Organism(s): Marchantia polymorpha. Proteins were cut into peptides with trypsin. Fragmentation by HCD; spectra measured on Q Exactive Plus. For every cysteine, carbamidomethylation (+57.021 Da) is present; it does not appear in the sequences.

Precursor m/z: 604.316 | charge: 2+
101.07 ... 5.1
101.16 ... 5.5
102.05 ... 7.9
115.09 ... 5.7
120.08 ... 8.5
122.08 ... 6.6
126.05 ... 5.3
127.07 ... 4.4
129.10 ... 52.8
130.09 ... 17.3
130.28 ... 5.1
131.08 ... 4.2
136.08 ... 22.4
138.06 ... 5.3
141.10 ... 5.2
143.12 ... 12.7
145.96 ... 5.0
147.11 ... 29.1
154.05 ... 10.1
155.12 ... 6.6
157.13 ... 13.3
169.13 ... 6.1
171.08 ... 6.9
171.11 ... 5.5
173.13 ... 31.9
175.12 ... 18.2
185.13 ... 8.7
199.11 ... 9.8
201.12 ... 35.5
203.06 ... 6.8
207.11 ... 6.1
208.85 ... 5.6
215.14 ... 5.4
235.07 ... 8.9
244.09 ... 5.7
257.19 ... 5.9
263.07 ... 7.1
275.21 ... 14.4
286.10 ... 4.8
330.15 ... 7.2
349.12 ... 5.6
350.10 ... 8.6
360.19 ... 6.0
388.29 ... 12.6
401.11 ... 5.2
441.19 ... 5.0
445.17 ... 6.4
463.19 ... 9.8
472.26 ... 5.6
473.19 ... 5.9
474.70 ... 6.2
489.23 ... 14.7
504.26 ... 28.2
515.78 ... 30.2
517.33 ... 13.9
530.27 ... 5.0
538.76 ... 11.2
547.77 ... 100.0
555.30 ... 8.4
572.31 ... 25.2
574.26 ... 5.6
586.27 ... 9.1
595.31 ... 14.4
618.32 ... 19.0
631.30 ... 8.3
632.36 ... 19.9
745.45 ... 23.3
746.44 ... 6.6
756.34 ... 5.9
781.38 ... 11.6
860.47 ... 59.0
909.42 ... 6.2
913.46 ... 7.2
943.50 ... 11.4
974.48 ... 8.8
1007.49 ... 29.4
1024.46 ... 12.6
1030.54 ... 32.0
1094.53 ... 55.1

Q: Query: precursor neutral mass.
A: 1206.617 Da [(m/z − 1.00728) × 2].

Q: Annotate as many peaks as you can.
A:
102.05 → imm(E)
129.10 → y(1)-H2O
130.09 → y(1)-NH3
147.11 → y(1)
173.13 → a(2)
201.12 → b(2)
235.07 → internal SM(ox)
257.19 → y(2)-H2O
263.07 → internal M(ox)D
275.21 → y(2)
330.15 → b(3)-H2O
350.10 → internal SM(ox)D
388.29 → y(3)
463.19 → b(4)
472.26 → y(8)-CH4SO 2+
473.19 → internal DLDE
504.26 → y(8) 2+
515.78 → y(9)-CH4SO 2+
517.33 → y(4)
538.76 → y(9)-H2O 2+
547.77 → y(9) 2+
572.31 → precursor-CH4SO 2+
595.31 → precursor-H2O 2+
632.36 → y(5)
745.45 → y(6)
756.34 → b(7)-CH4SO
860.47 → y(7)
943.50 → y(8)-CH4SO
1030.54 → y(9)-CH4SO
1094.53 → y(9)

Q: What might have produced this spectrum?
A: ISM(ox)DLDELKK
Chance of being right: 99%

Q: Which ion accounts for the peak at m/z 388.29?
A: m/z 388.29 corresponds to y(3), i.e. the last 3 residues (LKK), charge 1+.